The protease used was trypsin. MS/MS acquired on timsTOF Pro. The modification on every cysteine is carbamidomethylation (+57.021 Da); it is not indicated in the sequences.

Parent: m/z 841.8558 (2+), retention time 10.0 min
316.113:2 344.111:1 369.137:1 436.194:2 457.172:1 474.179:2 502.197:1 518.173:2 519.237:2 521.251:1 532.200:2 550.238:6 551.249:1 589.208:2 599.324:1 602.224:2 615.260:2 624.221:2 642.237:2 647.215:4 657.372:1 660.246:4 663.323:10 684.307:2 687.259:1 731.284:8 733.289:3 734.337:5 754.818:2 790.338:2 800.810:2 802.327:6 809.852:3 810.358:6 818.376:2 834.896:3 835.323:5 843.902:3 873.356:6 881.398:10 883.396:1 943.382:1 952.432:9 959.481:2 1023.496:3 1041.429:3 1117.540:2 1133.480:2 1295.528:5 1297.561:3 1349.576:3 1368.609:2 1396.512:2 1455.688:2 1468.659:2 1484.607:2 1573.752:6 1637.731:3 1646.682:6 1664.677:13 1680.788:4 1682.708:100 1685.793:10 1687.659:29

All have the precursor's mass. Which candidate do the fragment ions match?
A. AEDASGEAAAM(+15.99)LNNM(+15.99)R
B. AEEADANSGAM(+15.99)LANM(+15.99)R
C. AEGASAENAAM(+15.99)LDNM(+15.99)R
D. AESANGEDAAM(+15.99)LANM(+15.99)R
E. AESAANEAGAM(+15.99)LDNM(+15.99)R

Option A, AEDASGEAAAM(+15.99)LNNM(+15.99)R. In terms of matched b and y ions, the counts are 14 for A, 1 for B, 1 for C, 1 for D and 1 for E.

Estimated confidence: high
Labelled peaks: p = 1682.708; y5 = 663.323; y7 = 881.398; y8 = 952.432; b8 = 731.284; y6 = 810.358; y4 = 550.238; b9 = 802.327; b10 = 873.356; b7 = 660.246; b14-64 = 1297.561; y13-18 = 1349.576; b5 = 474.179; b3 = 316.113; y13^2 = 684.307; y3 = 436.194; b7-18 = 642.237; b12 = 1133.480; b4-18 = 369.137; y5-64 = 599.324